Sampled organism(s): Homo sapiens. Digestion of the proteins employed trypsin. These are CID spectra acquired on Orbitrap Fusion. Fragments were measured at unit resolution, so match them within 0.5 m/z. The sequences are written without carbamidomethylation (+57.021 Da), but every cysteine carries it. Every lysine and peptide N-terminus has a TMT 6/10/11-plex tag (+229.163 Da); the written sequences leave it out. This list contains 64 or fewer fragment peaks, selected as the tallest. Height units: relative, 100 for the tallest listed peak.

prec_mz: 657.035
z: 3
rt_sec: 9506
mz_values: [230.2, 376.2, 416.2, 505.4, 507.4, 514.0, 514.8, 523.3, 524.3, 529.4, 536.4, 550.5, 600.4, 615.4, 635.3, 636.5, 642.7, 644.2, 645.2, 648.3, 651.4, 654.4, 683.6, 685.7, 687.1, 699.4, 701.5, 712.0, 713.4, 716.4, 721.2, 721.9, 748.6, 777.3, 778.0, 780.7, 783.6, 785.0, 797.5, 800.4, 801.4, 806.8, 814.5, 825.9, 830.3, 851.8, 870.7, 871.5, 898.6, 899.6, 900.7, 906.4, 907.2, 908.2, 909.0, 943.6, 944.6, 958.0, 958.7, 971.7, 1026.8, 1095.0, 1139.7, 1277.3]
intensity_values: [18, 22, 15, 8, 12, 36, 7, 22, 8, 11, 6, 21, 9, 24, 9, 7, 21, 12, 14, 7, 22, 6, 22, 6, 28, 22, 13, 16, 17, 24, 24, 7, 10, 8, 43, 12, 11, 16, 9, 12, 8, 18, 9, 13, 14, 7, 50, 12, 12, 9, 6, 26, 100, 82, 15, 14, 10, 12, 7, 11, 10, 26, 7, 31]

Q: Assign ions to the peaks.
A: 376.2 y1 +K | 523.3 y2 +F | 654.4 y3 +M | 783.6 y4 +E | 870.7 y5 +S | 514.0 y6++ +R | 635.3 y8++ +IE | 685.7 y9++ +T | 721.2 y10++ +A | 777.3 y11++ +L | 416.2 b1 +W | 529.4 b2 +L | 600.4 b3 +A | 701.5 b4 +T | 814.5 b5 +I | 943.6 b6 +E | 550.5 b7++ +R | 797.5 b11++ | 712.0 y10-H2O++ | 651.4 parent-H2O+++ | 524.3 y2 iso1 | 871.5 y5 iso1 | 944.6 b6 iso1

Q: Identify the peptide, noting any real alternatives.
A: WLATIERSEMFK
Chance of being right: 99%